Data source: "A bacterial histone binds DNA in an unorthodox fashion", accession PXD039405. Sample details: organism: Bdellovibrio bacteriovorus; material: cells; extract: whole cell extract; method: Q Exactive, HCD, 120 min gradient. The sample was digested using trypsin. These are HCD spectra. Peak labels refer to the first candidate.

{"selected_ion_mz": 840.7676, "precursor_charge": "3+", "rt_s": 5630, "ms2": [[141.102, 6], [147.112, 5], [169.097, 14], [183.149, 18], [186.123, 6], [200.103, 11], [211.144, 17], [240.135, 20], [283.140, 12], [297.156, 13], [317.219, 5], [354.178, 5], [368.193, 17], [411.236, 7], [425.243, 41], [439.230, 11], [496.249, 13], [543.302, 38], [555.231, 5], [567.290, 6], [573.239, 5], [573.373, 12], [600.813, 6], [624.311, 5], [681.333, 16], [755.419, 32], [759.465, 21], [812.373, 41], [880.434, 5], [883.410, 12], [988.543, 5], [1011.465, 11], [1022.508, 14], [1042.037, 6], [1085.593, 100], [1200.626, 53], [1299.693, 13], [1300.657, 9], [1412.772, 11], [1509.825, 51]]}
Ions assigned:
141.102 → internal AP-28
147.112 → y1
169.097 → internal AP
183.149 → internal PL-28
200.103 → b3
211.144 → internal PL
240.135 → internal AAP
297.156 → b4
317.219 → y3
354.178 → internal PAAGG
368.193 → b5
411.236 → a6
439.230 → b6
496.249 → b7
543.302 → y10^2+
573.373 → y5
600.813 → y11^2+
624.311 → b9
755.419 → y14^2+
759.465 → y7
880.434 → b13
988.543 → y9
1011.465 → b14
1085.593 → y10
1200.626 → y11
1299.693 → y12
1412.772 → y13
1509.825 → y14
Interpretation: GAAPAAGGAAAGGMPLVDPNDSVAK[Carbamidomethyl]AVK
ID confidence: 0.70
Alternatives: something unlisted - 0.30